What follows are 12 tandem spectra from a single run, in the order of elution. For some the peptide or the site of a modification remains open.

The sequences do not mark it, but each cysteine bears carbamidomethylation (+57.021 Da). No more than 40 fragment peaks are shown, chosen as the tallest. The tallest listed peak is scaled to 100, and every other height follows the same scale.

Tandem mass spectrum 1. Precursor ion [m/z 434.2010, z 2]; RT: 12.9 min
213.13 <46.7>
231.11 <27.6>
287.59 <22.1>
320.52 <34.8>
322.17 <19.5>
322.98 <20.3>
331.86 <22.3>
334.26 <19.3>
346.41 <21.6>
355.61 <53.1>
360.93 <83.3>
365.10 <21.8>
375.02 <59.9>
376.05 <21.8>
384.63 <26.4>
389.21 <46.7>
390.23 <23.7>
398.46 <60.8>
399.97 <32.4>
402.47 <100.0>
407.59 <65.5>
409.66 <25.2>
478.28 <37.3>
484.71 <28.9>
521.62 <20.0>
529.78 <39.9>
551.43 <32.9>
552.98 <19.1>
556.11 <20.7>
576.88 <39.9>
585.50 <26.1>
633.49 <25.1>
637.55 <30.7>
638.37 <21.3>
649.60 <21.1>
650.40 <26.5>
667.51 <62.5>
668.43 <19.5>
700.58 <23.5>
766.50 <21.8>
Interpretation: not identified

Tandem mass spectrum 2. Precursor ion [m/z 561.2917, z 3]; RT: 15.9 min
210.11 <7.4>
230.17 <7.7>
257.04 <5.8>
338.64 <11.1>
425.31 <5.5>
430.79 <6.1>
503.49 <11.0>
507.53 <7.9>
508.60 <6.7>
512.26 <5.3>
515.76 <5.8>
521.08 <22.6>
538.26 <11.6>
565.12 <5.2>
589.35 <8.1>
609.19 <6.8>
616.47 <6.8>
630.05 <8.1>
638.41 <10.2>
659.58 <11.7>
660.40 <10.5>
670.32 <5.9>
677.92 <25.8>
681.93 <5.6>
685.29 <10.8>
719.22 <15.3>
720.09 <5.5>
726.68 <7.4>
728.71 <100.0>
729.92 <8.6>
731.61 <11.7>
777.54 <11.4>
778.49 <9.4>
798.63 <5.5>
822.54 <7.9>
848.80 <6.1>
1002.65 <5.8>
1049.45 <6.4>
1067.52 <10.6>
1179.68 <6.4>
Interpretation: none found

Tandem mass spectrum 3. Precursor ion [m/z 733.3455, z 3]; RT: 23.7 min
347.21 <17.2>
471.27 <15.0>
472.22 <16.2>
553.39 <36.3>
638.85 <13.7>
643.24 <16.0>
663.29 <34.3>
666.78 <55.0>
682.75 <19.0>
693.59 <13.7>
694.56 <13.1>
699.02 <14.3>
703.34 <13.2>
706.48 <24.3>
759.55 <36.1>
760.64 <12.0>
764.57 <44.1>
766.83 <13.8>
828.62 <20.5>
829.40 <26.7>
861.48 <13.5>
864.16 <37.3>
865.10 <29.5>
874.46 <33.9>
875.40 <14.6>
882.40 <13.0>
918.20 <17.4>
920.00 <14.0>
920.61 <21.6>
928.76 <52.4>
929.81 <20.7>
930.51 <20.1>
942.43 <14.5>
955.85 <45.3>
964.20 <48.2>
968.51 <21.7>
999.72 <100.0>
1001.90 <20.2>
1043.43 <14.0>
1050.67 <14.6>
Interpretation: LSAAEAQNHCNQN(deam)GGNLATVK
Certainty: low
Not ruled out: LSAAEAQNHCNQNGGN(deam)LATVK (very low); LSAAEAQNHCN(deam)QNGGNLATVK (very low)
Protein: Complement component C1q receptor (CD93, Q9NPY3)
Fragment assignments (best match): 347.21 is y3, 472.22 is b5, 638.85 is y12++, 643.24 is y18+++ or a7, 666.78 is y19+++, 759.55 is y8, 760.64 is y8 isotope, 764.57 is y14++, 828.62 is y15++, 864.16 is y16++, 874.46 is y9, 875.40 is y9 isotope, 928.76 is y17++, 964.20 is y18++, 999.72 is y19++, 1043.43 is y20++

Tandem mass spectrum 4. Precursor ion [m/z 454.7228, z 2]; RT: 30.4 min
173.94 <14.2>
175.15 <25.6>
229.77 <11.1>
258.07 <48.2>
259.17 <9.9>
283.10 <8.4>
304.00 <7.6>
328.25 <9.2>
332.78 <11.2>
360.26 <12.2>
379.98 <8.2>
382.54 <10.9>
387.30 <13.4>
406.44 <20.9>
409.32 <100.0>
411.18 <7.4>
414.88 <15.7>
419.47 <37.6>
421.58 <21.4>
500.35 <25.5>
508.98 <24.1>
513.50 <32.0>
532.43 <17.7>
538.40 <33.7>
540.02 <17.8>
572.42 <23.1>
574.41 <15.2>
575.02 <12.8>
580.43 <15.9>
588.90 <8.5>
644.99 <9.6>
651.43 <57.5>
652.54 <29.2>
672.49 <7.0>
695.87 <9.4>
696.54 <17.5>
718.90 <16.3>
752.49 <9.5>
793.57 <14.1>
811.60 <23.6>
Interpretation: PCLEPHR
Certainty: high
Not ruled out: nothing close
Molecular formula: C38H61N13O11S | Monoisotopic mass: 907.4334 Da | Share of listed intensity explained: 45% | Bonds covered: 5 of 6 | Protein: Biotinidase (BTD, P43251)
Fragment assignments: 175.15 is y1, 258.07 is b2, 406.44 is y6++, 409.32 is y3, 500.35 is b4, 538.40 is y4, 651.43 is y5, 652.54 is y5 isotope, 811.60 is y6

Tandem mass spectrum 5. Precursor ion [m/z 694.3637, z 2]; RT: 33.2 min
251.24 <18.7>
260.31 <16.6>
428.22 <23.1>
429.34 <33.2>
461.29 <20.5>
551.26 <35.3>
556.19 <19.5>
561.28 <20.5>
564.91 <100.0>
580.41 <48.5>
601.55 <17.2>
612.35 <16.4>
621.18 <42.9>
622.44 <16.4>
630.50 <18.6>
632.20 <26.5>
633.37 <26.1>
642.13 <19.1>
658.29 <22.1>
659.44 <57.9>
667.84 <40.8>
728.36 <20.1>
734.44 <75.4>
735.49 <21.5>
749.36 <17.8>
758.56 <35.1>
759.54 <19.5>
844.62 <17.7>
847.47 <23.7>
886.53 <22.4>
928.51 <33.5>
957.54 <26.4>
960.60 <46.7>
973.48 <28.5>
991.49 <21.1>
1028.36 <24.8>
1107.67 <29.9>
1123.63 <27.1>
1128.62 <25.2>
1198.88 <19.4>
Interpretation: (fo)-AETGDKVYVHLK
Certainty: medium
Not ruled out: nothing close
Fragment assignments: 260.31 is y2, 564.91 is b10++, 580.41 is y10++, 612.35 is b6-H2O, 659.44 is y5, 758.56 is y6, 759.54 is y6 isotope, 886.53 is y7, 973.48 is b9-H2O, 991.49 is b9, 1128.62 is b10

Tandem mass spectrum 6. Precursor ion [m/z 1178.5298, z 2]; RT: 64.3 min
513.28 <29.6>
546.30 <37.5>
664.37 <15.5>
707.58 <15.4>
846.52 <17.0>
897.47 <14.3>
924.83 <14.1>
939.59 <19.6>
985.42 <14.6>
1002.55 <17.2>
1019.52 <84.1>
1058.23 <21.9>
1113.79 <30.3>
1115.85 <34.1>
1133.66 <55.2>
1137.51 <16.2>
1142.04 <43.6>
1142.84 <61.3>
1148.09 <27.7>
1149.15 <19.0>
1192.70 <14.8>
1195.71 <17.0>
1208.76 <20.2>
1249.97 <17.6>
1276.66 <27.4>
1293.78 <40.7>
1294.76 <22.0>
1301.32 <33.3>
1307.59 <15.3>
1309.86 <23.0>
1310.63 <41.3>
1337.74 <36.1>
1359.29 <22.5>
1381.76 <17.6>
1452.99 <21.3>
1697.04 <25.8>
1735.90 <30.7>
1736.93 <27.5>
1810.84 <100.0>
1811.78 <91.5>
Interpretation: unknown

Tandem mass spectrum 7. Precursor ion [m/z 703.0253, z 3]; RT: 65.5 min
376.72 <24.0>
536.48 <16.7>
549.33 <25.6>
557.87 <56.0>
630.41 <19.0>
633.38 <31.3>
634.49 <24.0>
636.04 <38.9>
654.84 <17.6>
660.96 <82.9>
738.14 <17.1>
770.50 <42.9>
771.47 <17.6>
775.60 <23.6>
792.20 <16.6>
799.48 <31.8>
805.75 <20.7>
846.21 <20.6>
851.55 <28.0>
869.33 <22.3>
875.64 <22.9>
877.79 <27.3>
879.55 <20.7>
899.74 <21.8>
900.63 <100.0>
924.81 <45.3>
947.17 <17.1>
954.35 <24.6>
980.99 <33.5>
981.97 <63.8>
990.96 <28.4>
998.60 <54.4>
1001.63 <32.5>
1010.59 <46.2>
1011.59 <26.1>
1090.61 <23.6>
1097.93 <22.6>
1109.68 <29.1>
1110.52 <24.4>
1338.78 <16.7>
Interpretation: (fo)-VPEARPNSMVVEHPEFLK
Certainty: fairly high
Not ruled out: nothing close
Molecular formula: C94H147N25O28S | Monoisotopic mass: 2106.0568 Da | Share of listed intensity explained: 40% | Bonds covered: 11 of 17 | Protein: Gelsolin (GSN, P06396)
Fragment assignments: 536.48 is y4, 549.33 is y9++, 633.38 is y5, 738.14 is b13++, 770.50 is y6, 771.47 is y6 isotope, 877.79 is y15++, 879.55 is b8, 899.74 is y7, 924.81 is b16++, 980.99 is b17++, 990.96 is y17++, 998.60 is y8, 1010.59 is b9, 1011.59 is b9 isotope, 1109.68 is b10, 1110.52 is b10 isotope

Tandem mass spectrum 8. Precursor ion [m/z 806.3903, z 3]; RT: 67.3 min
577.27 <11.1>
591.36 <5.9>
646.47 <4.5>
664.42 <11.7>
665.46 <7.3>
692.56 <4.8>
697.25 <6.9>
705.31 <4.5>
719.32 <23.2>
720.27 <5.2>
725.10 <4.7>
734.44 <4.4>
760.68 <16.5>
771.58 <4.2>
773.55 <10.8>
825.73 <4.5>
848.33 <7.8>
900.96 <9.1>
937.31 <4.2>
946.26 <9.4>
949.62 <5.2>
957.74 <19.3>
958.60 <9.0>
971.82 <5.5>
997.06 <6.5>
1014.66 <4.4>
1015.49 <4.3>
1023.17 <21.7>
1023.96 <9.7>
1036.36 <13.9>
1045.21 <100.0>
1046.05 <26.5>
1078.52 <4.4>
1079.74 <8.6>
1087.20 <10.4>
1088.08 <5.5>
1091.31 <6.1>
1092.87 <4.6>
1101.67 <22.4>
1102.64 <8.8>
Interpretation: SGVQMNTN(deam)FFHESGLEAHVALK
Certainty: medium
Not ruled out: SGVQMN(deam)TNFFHESGLEAHVALK (very low); SGVQ(deam)MNTNFFHESGLEAHVALK (very low)
Protein: Apolipoprotein B-100 (APOB, P04114)
Fragment assignments (best match): 577.27 is y11++, 697.25 is b12++, 719.32 is y13++, 900.96 is y16++, 1079.74 is b20++

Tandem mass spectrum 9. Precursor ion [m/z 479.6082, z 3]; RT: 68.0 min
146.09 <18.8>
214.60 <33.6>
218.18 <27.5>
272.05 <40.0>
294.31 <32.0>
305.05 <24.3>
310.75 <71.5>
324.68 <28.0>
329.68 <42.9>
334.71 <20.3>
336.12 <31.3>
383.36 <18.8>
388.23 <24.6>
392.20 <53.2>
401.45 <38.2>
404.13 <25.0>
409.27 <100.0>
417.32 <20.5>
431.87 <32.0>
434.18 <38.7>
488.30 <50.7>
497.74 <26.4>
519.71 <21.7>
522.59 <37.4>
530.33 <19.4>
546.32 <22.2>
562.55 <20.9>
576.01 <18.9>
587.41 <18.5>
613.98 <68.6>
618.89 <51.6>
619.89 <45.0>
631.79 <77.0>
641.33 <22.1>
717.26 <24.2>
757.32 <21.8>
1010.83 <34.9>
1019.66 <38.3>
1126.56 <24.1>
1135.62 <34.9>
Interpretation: QRIHDKAVALER as its M+1 isotope
Certainty: high
Not ruled out: nothing close
Molecular formula: C61H106N22O18 | Monoisotopic mass: 1434.8055 Da | Share of listed intensity explained: 23% | Bonds covered: 6 of 11 | Protein: Myomegalin (PDE4DIP, Q5VU43)
Fragment assignments: 294.31 is y5++, 329.68 is y6++, 417.32 is y3, 488.30 is y4, 519.71 is y9++, 587.41 is y5, 631.79 is b11++, 641.33 is y6-NH3, 1019.66 is b9

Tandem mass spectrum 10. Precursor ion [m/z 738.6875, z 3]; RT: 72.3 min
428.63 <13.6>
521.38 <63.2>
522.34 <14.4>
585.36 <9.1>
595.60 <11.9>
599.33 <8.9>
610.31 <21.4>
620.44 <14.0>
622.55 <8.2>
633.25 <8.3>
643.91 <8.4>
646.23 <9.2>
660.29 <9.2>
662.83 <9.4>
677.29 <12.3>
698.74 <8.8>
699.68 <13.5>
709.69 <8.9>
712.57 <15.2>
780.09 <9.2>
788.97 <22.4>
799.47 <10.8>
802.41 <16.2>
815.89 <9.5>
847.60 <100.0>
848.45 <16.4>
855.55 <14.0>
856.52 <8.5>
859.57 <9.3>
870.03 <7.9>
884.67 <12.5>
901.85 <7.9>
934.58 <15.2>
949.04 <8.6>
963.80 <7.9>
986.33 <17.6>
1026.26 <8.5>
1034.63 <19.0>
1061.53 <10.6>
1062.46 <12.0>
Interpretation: (fo)-SSNNPHSPIVEEFQVPYNK
Certainty: very low
Not ruled out: nothing close
Fragment assignments: 521.38 is y4, 522.34 is y4 isotope, 595.60 is y15+++ or b11++, 620.44 is y5, 660.29 is b12++, 847.60 is b15++, 1034.63 is b18++, 1061.53 is b10

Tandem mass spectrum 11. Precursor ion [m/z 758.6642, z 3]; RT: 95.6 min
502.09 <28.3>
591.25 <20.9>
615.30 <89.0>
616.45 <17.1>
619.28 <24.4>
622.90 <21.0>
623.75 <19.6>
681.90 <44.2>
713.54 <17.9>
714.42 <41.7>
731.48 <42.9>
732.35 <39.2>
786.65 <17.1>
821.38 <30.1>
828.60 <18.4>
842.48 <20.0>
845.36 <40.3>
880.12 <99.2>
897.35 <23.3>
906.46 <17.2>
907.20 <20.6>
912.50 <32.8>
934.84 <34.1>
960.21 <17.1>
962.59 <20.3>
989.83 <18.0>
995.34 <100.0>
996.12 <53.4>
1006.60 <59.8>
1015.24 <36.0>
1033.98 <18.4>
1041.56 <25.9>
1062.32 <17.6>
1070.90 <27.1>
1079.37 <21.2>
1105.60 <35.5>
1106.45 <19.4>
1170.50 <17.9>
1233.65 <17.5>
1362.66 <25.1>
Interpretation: AACAQLN(deam)DFLQEYGTQGCQV
Certainty: fairly high
Not ruled out: nothing close
Molecular formula: C95H144N26O35S2 | Monoisotopic mass: 2272.9729 Da | Share of listed intensity explained: 42% | Bonds covered: 11 of 19
Fragment assignments: 502.09 is b5, 591.25 is y5, 615.30 is b6, 616.45 is b6 isotope, 681.90 is b12++, 842.48 is b15++, 845.36 is b8, 897.35 is b16-H2O++, 906.46 is b16++, 912.50 is y8, 934.84 is b17++, 1015.24 is b18++, 1041.56 is y9, 1079.37 is b19++, 1105.60 is b10, 1106.45 is b10 isotope, 1233.65 is b11, 1362.66 is b12

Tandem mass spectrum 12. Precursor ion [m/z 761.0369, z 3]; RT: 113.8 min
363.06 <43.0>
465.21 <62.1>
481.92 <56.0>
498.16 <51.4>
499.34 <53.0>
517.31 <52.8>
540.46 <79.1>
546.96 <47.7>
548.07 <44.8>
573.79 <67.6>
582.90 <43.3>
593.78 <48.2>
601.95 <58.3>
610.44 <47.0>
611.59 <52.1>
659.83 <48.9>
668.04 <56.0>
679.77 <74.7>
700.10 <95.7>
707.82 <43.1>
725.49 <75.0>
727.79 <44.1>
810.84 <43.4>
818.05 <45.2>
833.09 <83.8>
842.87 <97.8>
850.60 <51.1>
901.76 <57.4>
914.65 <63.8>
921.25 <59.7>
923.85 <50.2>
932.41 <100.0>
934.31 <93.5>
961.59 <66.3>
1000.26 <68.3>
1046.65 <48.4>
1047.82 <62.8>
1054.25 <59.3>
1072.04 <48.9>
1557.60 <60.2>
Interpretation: none found

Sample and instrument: The sample derives from Homo sapiens. Conditions of this sample: material: blood plasma, immunodepleted of 14 abundant proteins. Digestion: trypsin. The peptide ions were fragmented by CID; the mass spectrometer was LTQ Orbitrap Elite. Expect fragment mass errors of up to 0.5 m/z.